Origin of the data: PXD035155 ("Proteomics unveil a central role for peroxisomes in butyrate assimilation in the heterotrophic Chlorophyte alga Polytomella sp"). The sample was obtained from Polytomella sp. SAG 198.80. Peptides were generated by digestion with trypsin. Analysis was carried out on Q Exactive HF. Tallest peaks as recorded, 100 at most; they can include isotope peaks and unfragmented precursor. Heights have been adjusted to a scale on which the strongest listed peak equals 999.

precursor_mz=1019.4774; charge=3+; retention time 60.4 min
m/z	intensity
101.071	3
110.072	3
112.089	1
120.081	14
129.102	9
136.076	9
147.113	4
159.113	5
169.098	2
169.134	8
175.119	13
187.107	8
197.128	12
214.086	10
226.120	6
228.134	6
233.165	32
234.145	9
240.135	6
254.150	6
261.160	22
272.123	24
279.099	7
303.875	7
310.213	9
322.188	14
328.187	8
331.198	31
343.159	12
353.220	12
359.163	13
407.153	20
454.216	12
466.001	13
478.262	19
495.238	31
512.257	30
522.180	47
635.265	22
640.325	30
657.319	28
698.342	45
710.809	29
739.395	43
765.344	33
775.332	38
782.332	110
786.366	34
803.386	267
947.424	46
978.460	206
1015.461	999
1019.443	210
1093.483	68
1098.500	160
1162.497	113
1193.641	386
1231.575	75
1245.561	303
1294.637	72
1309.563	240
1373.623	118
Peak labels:
imm. Q: 101.071
imm. R-NH3: 112.089
imm. F: 120.081
imm. Y: 136.076
int(SV-CO): 159.113
int(SV-H2O): 169.098
int(PV-CO): 169.134
y1: 175.119
int(SV): 187.107
int(PV): 197.128
int(VQ): 228.134
a2: 233.165
b2: 261.160
int(VGD): 272.123
int(YD): 279.099
int(PVI): 310.213
y2: 322.188
int(DVQ): 343.159
int(YDQ): 407.153
y3-NH3: 495.238
y3: 512.257
int(YDQD): 522.180
y4: 640.325
y10-NH3^2: 710.809
b6: 782.332
y5-NH3: 786.366
y5: 803.386
b8: 978.460
y7: 1015.461
y8-CH4SO: 1098.500
y8: 1162.497
y9-CH4SO: 1245.561
y9: 1309.563
y10-CH4SO: 1373.623
Plausible peptides:
- FIYDQDPVIASVGDVQFM(ox)PDYQW(kyn)FR (0.40)
- none of these (0.60)